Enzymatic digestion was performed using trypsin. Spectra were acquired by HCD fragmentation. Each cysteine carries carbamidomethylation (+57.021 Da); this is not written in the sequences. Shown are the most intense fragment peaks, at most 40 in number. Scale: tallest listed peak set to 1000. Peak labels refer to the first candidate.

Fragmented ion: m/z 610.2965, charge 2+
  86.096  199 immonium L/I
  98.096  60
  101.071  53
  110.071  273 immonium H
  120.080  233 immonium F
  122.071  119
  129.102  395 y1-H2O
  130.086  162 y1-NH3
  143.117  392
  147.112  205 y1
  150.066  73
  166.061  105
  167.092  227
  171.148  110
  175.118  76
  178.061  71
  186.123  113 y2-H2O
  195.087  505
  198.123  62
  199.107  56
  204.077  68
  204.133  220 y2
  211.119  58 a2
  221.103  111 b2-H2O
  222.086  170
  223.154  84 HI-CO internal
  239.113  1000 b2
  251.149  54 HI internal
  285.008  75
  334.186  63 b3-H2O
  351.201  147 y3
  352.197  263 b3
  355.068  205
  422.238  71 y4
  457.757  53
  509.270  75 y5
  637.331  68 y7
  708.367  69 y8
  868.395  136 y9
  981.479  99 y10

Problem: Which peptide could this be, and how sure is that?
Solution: THICAGASAFGK, probability 99%

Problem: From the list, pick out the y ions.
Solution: y1, y2, y3, y4, y5, y7, y8, y9 and y10.

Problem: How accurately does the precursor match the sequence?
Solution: The mass error is -2.5 ppm, as the calculated m/z is 610.2980.

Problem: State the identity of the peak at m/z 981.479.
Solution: m/z 981.479 is due to y10, that is, the last 10 residues (ICAGASAFGK), charge 1+.

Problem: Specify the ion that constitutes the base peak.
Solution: m/z 239.113 is identified as b2, representing the first 2 residues (TH), charge 1+.